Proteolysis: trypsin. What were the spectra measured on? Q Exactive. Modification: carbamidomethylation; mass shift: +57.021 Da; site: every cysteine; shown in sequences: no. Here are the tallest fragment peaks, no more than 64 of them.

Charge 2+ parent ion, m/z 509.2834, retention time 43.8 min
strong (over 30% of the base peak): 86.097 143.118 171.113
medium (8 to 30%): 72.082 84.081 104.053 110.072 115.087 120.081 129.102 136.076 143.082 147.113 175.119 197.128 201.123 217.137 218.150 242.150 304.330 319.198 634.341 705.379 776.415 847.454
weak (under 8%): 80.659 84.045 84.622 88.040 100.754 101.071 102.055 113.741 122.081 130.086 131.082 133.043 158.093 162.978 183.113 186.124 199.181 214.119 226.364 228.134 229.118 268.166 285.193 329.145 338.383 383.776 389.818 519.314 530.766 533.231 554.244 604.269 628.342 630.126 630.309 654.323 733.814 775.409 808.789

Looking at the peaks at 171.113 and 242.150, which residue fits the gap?
Between the peaks lies a gap of 71.037, matching alanine (A), for which the residue mass is 71.037.

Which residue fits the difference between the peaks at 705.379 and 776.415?
The separation is 71.036, consistent with alanine (A) at residue mass 71.037.

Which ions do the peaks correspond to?
y1 +K 147.113
y2 +A 218.150
y3 +T 319.198
y5 +SL 519.314
y6 +D 634.341
y7 +A 705.379
y8 +A 776.415
y9 +A 847.454
b2 +GL 171.113
b3 +A 242.150
y1-H2O 129.102
y1-NH3 130.086
y2-NH3 201.123
a2 143.118
int(AA-CO) 115.087
int(AA) 143.082
int(AAA) 214.119
int(AAAD) 329.145
immonium K-NH3 84.081
immonium L/I 86.097
immonium D 88.040

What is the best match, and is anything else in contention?
GLAAADSLTAK (prob. 99%)

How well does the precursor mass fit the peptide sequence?
Taking 509.2824 as the calculated m/z, the error equals +2.0 ppm.

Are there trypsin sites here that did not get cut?
No missed sites.

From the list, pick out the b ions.
b2 and b3.